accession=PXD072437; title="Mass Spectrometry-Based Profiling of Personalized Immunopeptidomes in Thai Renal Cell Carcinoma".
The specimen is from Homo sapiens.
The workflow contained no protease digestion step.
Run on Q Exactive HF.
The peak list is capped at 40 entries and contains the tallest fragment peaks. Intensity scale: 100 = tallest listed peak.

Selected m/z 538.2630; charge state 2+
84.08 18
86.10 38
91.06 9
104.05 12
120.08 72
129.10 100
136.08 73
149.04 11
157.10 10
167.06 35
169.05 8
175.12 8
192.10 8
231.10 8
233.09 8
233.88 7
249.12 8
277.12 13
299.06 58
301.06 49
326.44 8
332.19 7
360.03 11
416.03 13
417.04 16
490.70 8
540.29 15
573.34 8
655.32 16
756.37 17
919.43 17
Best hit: GVYTDFAFR [0.99]
PTMs: none | Molecular formula: C51H70N12O14 | Precursor error: -1.9 ppm | Matched intensity: 48% | Bonds covered: 5 of 8 | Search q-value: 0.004 | Taxon: Homo sapiens | Order taken from the database: G1-V2, F6-F8
Peak annotations:
120.08 Imm-F
129.10 a_2+
136.08 Imm-Y
157.10 b_2+
175.12 y_1+
540.29 y_4+
655.32 y_5+
756.37 y_6+
919.43 y_7+